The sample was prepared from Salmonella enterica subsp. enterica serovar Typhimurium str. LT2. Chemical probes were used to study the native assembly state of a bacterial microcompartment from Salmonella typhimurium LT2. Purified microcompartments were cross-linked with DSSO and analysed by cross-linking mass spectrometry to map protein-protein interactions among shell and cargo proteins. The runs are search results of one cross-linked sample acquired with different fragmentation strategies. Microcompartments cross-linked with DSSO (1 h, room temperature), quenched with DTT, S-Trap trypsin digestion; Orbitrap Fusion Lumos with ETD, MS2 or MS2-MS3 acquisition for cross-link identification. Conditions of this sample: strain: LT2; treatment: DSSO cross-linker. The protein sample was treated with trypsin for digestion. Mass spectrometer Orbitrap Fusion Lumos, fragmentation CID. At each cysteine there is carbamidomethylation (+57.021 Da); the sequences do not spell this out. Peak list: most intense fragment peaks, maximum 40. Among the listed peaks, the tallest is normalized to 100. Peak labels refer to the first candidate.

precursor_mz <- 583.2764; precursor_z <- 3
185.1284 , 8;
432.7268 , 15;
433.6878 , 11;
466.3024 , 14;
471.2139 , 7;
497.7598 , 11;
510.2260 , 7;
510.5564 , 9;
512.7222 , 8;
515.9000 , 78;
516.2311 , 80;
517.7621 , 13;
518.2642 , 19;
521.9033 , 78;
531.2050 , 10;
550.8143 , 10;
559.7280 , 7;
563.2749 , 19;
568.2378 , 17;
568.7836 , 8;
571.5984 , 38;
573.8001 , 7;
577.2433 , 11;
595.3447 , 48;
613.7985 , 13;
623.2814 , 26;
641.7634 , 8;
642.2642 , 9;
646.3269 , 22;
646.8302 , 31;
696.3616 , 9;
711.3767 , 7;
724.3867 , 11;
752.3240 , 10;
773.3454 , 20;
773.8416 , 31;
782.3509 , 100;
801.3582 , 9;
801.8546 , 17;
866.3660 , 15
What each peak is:
  782.3509 y15^2
  521.9033 y15^3
  595.3447 b6
  773.8416 y15-NH3^2
  623.2814 y6
  773.3454 y15-H2O^2
  568.2378 y11-H2O^2
  866.3660 y8
  466.3024 b5
  433.6878 y8^2
  577.2433 y11^2
  724.3867 b7
  752.3240 y7
  642.2642 y12^2+i
  641.7634 y12^2
  185.1284 b2
  512.7222 y10^2
Candidate sequences: {"LAPLAEESANETGM(ox)GNK": "highly likely, 90%"}
Theoretical neutral mass: 1746.8094 Da
Explained intensity: 49%
Cleavages seen: 7 of 16
Precursor neutral mass: 1746.807 Da
Cleavage: one end was not made by the enzyme